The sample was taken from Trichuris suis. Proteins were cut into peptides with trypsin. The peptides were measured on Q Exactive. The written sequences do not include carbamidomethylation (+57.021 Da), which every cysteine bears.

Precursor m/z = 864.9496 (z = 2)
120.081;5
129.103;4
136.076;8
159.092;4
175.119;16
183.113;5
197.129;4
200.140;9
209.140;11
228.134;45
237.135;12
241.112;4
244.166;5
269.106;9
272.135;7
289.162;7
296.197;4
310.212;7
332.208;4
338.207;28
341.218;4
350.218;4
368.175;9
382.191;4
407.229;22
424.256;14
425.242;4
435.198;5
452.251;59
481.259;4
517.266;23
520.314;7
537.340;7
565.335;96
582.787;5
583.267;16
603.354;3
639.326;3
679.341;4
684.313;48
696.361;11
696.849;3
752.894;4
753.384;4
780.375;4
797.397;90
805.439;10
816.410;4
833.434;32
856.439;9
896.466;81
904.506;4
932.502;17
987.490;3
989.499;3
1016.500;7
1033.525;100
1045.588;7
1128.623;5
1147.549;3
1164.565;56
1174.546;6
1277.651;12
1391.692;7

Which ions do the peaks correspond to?
imm Y: 136.076
y1: 175.119
a2: 197.129
internal-LN-CO: 200.140
internal-HV-CO: 209.140
internal-LN: 228.134
internal-HV: 237.135
internal-MH-CO: 241.112
internal-MH: 269.106
y2-NH3: 272.135
y2: 289.162
a3: 310.212
b3: 338.207
internal-LLN: 341.218
internal-HVI: 350.218
internal-MHV: 368.175
internal-LMH: 382.191
a4: 424.256
y3-NH3: 435.198
b4: 452.251
internal-LMHV: 481.259
y8++: 517.266
a5: 537.340
b5: 565.335
y9++: 582.787
y4: 583.267
y10++: 639.326
y5: 684.313
y12++: 752.894
y6-NH3: 780.375
y6: 797.397
a7: 805.439
b7-NH3: 816.410
b7: 833.434
parent-NH3++: 856.439
y7: 896.466
a8: 904.506
b8: 932.502
y8-NH3: 1016.500
y8: 1033.525
b9: 1045.588
b10-H2O: 1128.623
y9-NH3: 1147.549
y9: 1164.565
y11: 1391.692

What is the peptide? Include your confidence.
{"(pyro)-QLLNLMHVITMYNR": "99%"}